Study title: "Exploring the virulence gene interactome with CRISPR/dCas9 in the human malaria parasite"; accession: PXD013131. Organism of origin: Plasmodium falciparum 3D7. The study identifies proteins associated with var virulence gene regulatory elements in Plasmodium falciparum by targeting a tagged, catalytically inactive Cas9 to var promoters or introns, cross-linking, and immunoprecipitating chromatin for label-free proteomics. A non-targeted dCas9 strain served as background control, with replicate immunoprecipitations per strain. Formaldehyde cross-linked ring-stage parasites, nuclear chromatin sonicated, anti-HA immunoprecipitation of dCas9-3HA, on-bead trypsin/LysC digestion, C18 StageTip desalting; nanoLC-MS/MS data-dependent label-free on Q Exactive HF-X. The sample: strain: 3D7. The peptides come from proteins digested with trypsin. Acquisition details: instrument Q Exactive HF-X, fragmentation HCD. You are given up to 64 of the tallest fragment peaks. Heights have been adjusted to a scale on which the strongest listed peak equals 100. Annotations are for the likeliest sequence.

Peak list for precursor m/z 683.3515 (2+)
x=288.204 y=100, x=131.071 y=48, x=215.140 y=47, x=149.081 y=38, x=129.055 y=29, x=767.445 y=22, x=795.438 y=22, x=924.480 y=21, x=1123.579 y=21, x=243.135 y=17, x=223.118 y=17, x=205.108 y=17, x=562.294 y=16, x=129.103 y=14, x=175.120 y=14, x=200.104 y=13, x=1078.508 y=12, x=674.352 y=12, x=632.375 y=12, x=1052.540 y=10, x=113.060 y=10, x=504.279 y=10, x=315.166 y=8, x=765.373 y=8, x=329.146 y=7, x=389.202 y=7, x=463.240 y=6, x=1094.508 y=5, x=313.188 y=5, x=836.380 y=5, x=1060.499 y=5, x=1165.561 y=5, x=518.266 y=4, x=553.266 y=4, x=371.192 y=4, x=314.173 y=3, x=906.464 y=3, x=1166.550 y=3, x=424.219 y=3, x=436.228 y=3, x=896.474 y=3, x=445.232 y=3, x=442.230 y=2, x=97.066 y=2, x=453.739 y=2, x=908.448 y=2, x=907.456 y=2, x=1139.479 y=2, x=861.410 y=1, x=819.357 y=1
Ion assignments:
ion	m/z
y2	288.20
a2	215.14
y6	795.44
y7	924.48
y9	1123.58
b2	243.14
y9++	562.29
y1	175.12
int(AQ)	200.10
b9	1078.51
parent-H2O++	674.35
y5	632.38
y8	1052.54
y4	504.28
int(AQE)	329.15
int(IAQ)	313.19
b9-H2O	1060.50
b5-H2O	553.27
b3	314.17
y7-H2O	906.46
b4-H2O	424.22
b4	442.23
y7-H2O++	453.74
y7-NH3	907.46
Best match: EIAQEYKTDLR, almost certain, 99%
Modified residues: none | Chemical formula: C59H96N16O21 | Calculated mass: 1364.6936 Da | Precursor mass error: -3.8 ppm | Intensity explained: 58% | Bond coverage: 8 of 10 | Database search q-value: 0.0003 | Protein match: Histone H3 (PF3D7_0617900, C6KT19) | Species: Plasmodium falciparum | Measured neutral mass: 1364.688 Da